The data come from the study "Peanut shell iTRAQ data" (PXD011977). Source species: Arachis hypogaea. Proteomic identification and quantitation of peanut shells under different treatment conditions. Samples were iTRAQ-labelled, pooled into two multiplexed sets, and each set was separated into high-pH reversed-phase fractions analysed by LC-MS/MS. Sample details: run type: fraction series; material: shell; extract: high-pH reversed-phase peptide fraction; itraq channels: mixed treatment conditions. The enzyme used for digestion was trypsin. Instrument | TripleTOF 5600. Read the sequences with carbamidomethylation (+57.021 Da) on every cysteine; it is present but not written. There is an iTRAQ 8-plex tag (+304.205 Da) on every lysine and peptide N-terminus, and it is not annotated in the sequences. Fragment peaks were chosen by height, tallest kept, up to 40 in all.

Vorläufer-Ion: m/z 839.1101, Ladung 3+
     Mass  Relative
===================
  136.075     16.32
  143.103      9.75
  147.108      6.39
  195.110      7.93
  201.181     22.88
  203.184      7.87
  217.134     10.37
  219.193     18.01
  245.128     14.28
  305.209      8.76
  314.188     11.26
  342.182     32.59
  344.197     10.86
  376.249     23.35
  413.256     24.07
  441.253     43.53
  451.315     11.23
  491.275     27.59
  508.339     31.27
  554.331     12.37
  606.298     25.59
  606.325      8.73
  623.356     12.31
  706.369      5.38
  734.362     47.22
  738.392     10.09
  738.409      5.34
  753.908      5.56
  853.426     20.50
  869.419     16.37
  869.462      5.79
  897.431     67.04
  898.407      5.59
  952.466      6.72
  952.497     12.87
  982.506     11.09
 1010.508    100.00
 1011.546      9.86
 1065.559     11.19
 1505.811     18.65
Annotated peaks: 1010.508 b6, 897.431 b5, 734.362 b4, 342.182 internal-PPF, 508.339 y2, 491.275 b2, 606.298 b3, 376.249 b1, 853.426 y5, 1505.811 y11, 136.075 Y immonium, 245.128 internal-PF, 952.497 y6, 554.331 internal-PPFVI, 623.356 y3, 451.315 y1, 1065.559 y7, 982.506 a6, 344.197 internal-PFV, 217.134 internal-PF-CO, 738.392 y4, 305.209 whole tag, 195.110 internal-PP, 706.369 a4
Best hit: AN[+0.9840]DQYLPPFVIVDDN[+0.9840]GK [almost certain, 99%]
Molecular formula: C100[13C]14H175N25[15N]2O36; Monoisotopic mass: 2514.3103 Da; Mass error: -0.7 ppm; Matched intensity: 73%; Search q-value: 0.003; Observed mass: 2514.308 Da; Residues whose order the peaks leave open: P7-V10